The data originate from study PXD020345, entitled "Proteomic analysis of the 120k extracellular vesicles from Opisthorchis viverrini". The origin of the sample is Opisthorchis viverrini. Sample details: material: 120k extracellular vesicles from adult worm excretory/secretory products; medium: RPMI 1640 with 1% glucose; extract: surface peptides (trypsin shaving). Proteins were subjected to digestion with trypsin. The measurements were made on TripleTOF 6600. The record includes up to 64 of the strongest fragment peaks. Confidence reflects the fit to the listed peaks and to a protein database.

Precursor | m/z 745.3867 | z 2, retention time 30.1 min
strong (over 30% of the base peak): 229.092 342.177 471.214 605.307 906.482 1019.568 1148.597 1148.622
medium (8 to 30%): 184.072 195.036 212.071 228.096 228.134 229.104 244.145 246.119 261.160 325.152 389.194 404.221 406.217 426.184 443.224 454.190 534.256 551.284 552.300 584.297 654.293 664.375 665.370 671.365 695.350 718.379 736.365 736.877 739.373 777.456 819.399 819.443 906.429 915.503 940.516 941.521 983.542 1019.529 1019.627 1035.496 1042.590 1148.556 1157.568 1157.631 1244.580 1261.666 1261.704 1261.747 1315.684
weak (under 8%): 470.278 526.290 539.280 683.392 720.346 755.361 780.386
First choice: NNLEISTLAQQMK (0.99)
PTMs: none
Formula: C62H108N18O22S
Calculated monoisotopic mass: 1488.7606 Da
Intensity explained: 48%
Backbone bonds with an ion: 8 of 12
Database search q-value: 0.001
Protein's organism: Opisthorchis viverrini
Observed mass: 1488.759 Da
Residues whose order the peaks leave open: A9-Q10, Q11-K13
Annotation: 906.48 = y8, 229.09 = b2, 471.21 = b4, 1019.57 = y9, 1148.60 = y10, 342.18 = b3, 605.31 = y5, 1261.67 = y11, 819.44 = y7, 584.30 = b5, 454.19 = b4-NH3, 736.88 = precursor-NH3++, 406.22 = y3, 718.38 = y6, 443.22 = a4, 228.13 = NL internal, 325.15 = b3-NH3, 755.36 = b7-NH3